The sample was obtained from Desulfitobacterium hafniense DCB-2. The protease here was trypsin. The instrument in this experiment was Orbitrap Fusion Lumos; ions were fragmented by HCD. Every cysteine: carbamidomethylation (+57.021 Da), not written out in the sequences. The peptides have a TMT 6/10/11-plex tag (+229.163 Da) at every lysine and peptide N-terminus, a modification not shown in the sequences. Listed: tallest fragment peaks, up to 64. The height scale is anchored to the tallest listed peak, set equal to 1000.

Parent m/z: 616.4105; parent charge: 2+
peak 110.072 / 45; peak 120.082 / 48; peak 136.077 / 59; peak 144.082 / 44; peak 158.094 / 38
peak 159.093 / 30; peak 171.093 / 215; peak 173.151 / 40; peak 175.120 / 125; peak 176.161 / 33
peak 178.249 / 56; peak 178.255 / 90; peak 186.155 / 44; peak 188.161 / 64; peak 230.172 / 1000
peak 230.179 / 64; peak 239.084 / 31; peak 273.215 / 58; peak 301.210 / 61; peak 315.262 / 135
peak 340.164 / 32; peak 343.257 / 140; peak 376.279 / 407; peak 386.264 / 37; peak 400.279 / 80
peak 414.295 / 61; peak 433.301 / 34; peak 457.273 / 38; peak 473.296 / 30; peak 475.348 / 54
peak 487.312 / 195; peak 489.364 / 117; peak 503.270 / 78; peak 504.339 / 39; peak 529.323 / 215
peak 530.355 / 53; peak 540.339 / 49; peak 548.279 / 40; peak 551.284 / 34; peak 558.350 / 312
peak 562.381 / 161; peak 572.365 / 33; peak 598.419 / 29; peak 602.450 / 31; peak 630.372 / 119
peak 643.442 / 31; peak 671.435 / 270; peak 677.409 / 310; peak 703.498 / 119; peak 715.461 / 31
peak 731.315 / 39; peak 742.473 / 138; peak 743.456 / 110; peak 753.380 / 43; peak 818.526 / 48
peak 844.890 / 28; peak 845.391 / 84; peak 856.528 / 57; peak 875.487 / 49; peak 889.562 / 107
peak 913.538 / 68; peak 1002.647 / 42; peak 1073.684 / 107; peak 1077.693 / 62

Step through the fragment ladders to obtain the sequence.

The precursor ion (m/z 616.4105, charge 2+) has a neutral mass of 1230.806 Da.

y series (read from the C-terminus; start 19.018, water plus a proton):
y1 376.279: +357.261 = K(+229.16)
y2 489.364: +113.085 = L/I
y3 602.450: +113.086 = L/I
y4 703.498: +101.048 = T
y5 818.526: +115.028 = D
y6 889.562: +71.036 = A
Last y ion to MH+: 342.25 = L/I with the terminal +229.16

The b series goes from the N-terminus, and its starting value is a proton (1.007):
b1 343.257: +342.250 = L/I with the terminal +229.16
b2 414.295: +71.038 = A
b3 529.323: +115.028 = D
b4 630.372: +101.049 = T
b5 743.456: +113.084 = L/I
Step from the final b ion to the whole peptide (MH+ - H2O): 470.35 = possibly K(+229.16) + L/I (order not shown)

LADTILK is the matched peptide, and its calculated mass is 1230.795 Da. The masses do not tell L from I, so that choice is not read from the ladders.

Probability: 99%
Marked peaks:
* 230.172 = tag ion
* 315.262 = a1
* 343.257 = b1
* 376.279 = y1
* 414.295 = b2
* 489.364 = y2
* 529.323 = b3
* 602.450 = y3
* 630.372 = b4
* 703.498 = y4
* 715.461 = a5
* 743.456 = b5
* 818.526 = y5
* 889.562 = y6